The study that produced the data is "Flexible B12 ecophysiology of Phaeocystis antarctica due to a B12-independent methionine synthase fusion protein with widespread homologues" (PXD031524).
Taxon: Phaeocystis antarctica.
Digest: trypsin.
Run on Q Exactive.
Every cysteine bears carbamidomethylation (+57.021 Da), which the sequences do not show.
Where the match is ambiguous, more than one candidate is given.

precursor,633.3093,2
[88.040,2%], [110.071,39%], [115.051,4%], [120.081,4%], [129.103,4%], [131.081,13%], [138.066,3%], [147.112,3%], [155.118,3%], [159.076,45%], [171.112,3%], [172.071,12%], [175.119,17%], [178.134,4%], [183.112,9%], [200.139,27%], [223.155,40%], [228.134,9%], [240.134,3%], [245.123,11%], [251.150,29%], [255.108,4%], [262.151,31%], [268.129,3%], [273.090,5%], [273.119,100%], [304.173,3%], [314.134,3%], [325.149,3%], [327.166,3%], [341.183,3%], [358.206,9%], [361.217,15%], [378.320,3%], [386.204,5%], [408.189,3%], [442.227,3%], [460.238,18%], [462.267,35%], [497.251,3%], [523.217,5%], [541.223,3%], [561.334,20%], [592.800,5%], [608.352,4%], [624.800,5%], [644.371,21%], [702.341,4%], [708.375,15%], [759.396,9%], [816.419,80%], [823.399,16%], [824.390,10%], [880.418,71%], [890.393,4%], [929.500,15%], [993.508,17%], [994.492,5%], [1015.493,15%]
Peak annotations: 273.119 is b3, 816.419 is y8-CH4SO, 880.418 is y8, 159.076 is b2, 462.267 is y4, 262.151 is y2, 200.139 is int NL-CO, 644.371 is y6-CH4SO, 561.334 is y5, 175.119 is y1, 993.508 is y9, 823.399 is y7, 708.375 is y6, 361.217 is y3, 929.500 is y9-CH4SO, 131.081 is a2, 172.071 is int GN, 245.123 is a3, 358.206 is a4, 759.396 is y7-CH4SO, 228.134 is int NL, 624.800 is p-NH3 2+, 386.204 is b4, 255.108 is b3-H2O, 497.251 is y9 2+, 541.223 is b6-NH3, 171.112 is int LG, 88.040 is imm. D
Putative IDs:
  TGNLGDM[Oxidation]VTVSR: 99%
Mods: oxidation on M7
Elemental formula: C50H88N16O20S
Theoretical neutral mass: 1264.6082 Da
Precursor error: -3.2 ppm
Matched intensity: 72%
Backbone bonds with an ion: 10 of 11
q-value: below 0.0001
Protein: Large ribosomal subunit protein eL22 (PANT1444_LOCUS1430, A0A7S0E0Z6)
Residues: 50-61
Neutral mass: 1264.604 Da
Residues the ladder does not order: T1-G2